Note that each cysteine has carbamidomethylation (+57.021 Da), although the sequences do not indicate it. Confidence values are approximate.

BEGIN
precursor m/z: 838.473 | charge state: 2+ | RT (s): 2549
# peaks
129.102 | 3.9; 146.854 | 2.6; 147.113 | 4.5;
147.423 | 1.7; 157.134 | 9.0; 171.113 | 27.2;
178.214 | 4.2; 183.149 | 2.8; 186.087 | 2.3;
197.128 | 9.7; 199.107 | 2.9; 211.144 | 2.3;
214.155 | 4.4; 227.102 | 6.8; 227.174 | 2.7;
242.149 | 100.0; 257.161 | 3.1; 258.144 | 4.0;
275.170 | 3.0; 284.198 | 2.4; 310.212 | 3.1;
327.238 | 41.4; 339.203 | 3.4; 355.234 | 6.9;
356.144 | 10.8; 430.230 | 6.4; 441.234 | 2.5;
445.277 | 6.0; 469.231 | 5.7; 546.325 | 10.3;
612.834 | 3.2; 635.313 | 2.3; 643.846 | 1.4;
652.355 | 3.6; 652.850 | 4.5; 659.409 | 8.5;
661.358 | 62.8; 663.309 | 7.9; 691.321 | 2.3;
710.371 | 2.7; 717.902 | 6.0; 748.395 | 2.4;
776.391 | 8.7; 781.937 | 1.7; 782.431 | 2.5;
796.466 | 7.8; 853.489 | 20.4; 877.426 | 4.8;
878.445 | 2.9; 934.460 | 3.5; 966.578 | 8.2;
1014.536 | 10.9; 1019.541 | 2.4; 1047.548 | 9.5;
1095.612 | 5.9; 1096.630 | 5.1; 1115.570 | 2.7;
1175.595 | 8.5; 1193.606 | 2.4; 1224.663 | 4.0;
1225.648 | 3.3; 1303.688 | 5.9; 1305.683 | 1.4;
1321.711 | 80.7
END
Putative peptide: IGAIPEEIGHLTGLQK 99%
Formula: C75H126N20O23; Monoisotopic mass: 1674.9305 Da; Matched intensity: 81%; Bonds covered: 14 of 15; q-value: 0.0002; Observed mass: 1674.931 Da; Stretches of unproven order: G13-L14
Peak annotations: 147.11 y1; 275.17 y2; 445.28 y4; 546.33 y5; 659.41 y6; 796.47 y7; 853.49 y8; 966.58 y9; 1095.61 y10; 1224.66 y11; 612.83 y11^2+; 1321.71 y12; 661.36 y12^2+; 717.90 y13^2+; 781.94 y15^2+; 171.11 b2; 242.15 b3; 355.23 b4; 710.37 b7; 129.10 y1-H2O; 257.16 y2-H2O; 258.14 y2-NH3; 1303.69 y12-H2O; 652.36 y12-H2O^2+; 652.85 y12-NH3^2+; 214.16 a3; 327.24 a4; 183.15 int IP-CO; 199.11 int PE-CO; 211.14 int IP; 227.10 int PE; 339.20 int GAIP; 356.14 int PEE; 469.23 int IPEE; 663.31 int PEEIGH; 782.43 y15^2+ isotope; 1096.63 y10 isotope; 1225.65 y11 isotope

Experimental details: Sample conditions: run type: standard; material: synthetic tryptic peptide pool. Data were collected with HCD fragmentation on Orbitrap Fusion ETD. These are synthetic peptides, not a digest.